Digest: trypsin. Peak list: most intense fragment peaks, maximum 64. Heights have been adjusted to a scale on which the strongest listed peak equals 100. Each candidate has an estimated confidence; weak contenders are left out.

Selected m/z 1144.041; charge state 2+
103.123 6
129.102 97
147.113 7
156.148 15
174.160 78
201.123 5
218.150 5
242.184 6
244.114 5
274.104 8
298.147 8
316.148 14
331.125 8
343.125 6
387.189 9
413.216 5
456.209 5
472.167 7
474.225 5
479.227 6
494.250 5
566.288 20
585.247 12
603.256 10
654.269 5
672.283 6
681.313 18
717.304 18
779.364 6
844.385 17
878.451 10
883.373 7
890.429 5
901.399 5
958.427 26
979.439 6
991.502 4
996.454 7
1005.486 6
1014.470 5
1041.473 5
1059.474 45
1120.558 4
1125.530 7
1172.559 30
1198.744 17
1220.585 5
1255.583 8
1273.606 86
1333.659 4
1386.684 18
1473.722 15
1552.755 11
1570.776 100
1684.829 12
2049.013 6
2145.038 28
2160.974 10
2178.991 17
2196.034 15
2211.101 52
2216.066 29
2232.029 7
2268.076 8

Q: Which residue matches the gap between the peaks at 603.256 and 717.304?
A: gap=114.048; residue=asparagine (N); residue mass=114.043

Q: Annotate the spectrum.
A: 147.113: y1 | 218.150: y2 | 566.288: y5 | 681.313: y6 | 844.385: y7 | 958.427: y8 | 1059.474: y9 | 1172.559: y10 | 1273.606: y11 | 1386.684: y12 | 1473.722: y13 | 1570.776: y14 | 1684.829: y15 | 201.123: b2 | 316.148: b3 | 387.189: b4 | 474.225: b5 | 603.256: b6 | 717.304: b7 | 901.399: b9 | 1014.470: b10 | 129.102: y1-H2O | 1041.473: y9-H2O | 1255.583: y11-H2O | 1552.755: y14-H2O | 456.209: b5-H2O | 585.247: b6-H2O | 883.373: b9-H2O | 996.454: b10-H2O | 274.104: SDA internal | 331.125: SEN internal

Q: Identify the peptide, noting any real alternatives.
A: LSDASENPSITLTNYDSNFAK (prob. 0.99)

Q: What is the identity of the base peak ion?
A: The annotation at m/z 1570.776 is y14, which stands for the last 14 residues (PSITLTNYDSNFAK), charge 1+.

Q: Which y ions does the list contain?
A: y1, y2, y5, y6, y7, y8, y9, y10, y11, y12, y13, y14 and y15.

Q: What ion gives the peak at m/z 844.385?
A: m/z 844.385 is identified as y7, representing the last 7 residues (YDSNFAK), charge 1+.

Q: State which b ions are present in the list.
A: b2, b3, b4, b5, b6, b7, b9 and b10.